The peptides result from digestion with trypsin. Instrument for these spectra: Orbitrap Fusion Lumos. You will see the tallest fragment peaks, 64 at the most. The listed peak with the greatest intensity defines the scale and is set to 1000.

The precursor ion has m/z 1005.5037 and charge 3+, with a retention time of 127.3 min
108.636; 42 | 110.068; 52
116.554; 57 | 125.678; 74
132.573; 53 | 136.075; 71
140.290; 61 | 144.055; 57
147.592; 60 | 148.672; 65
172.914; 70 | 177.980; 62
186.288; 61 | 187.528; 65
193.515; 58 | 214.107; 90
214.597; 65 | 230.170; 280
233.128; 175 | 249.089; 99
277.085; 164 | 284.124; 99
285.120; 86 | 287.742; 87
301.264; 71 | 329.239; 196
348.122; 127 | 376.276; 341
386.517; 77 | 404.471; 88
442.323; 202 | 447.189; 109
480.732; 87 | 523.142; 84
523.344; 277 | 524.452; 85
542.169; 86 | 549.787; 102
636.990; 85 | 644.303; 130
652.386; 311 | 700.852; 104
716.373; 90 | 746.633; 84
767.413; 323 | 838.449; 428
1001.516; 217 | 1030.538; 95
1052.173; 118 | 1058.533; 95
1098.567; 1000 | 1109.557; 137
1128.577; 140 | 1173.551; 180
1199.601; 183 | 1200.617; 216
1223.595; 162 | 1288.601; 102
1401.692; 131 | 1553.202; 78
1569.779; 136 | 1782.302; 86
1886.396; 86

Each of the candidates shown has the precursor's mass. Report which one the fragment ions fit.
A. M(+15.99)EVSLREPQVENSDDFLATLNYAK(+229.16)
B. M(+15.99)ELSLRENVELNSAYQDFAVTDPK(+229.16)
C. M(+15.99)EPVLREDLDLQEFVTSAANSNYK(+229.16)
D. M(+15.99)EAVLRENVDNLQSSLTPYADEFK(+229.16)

D

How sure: very strong
Annotation: [(136.075, "immonium Y"), (230.170, "whole tag"), (249.089, "a2"), (277.085, "b2"), (284.124, "b3-CH4SO"), (348.122, "b3"), (376.276, "y1"), (447.189, "b4"), (523.344, "y2"), (549.787, "y7++"), (644.303, "b11++"), (652.386, "y3"), (700.852, "b12++"), (716.373, "b6"), (767.413, "y4"), (838.449, "y5"), (1001.516, "y6"), (1030.538, "a9"), (1058.533, "b9"), (1098.567, "y7"), (1109.557, "b10-CH4SO"), (1173.551, "b10"), (1199.601, "y8"), (1223.595, "b11-CH4SO")]